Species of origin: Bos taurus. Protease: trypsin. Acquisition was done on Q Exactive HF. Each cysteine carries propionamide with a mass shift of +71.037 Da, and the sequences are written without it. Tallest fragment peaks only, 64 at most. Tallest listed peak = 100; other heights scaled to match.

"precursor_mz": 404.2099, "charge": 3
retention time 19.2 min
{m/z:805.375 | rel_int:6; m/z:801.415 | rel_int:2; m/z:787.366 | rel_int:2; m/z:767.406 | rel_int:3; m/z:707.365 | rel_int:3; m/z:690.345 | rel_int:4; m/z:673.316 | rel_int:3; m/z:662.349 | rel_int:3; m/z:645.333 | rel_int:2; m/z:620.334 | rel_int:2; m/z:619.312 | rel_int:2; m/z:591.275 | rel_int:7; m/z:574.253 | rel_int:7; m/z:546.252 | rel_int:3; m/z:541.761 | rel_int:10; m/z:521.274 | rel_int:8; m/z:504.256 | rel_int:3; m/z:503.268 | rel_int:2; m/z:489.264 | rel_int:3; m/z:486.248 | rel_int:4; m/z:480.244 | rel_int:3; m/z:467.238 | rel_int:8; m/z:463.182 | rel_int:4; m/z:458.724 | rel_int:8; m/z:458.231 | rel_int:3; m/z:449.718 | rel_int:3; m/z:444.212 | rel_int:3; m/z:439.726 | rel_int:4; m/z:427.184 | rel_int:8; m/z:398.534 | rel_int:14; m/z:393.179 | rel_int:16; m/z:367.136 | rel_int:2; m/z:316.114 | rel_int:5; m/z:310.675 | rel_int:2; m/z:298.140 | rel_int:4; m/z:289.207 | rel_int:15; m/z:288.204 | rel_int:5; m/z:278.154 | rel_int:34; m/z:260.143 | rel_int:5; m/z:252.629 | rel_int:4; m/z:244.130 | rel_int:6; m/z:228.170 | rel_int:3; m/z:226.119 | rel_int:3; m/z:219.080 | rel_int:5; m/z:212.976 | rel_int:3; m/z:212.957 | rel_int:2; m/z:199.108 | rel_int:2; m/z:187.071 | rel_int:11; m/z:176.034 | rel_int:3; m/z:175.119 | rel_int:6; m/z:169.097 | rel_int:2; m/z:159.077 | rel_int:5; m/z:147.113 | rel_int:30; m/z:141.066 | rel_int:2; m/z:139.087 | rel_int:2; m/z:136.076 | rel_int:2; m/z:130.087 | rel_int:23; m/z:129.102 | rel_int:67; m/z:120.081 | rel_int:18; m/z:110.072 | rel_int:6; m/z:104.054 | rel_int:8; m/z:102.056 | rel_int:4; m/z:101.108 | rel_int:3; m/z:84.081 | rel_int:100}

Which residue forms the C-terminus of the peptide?
The residue is lysine (K).

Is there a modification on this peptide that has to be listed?
Yes, the peptide has deamidation on N8.

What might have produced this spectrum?
1) KGEEFVKN(+0.98)MK, probability 99%

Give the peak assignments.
[(147.113, "y1"), (278.154, "y2"), (393.179, "y3"), (521.274, "y4"), (620.334, "y5"), (310.675, "y5^2"), (767.406, "y6"), (541.761, "y9^2"), (444.212, "b4"), (591.275, "b5"), (690.345, "b6"), (467.238, "b8^2"), (129.102, "y1-H2O"), (130.087, "y1-NH3"), (260.143, "y2-H2O"), (504.256, "y4-NH3"), (252.629, "y4-NH3^2"), (439.726, "y7-H2O^2"), (169.097, "b2-NH3"), (298.140, "b3-NH3"), (427.184, "b4-NH3"), (574.253, "b5-NH3"), (673.316, "b6-NH3"), (801.415, "b7-NH3"), (458.231, "b8-H2O^2"), (458.724, "b8-NH3^2"), (101.108, "a1"), (662.349, "a6"), (398.534, "precursor-NH3^3"), (159.077, "internal GE-CO"), (187.071, "internal GE"), (228.170, "internal VK"), (244.130, "internal KN(+0.98)"), (316.114, "internal GEE"), (463.182, "internal GEEF"), (84.081, "Imm-K-NH3"), (102.056, "Imm-E"), (104.054, "Imm-M"), (120.081, "Imm-F")]

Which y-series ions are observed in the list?
y1, y2, y3, y4, y5, y6 and y9.

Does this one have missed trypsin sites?
2 (after K1 and K7).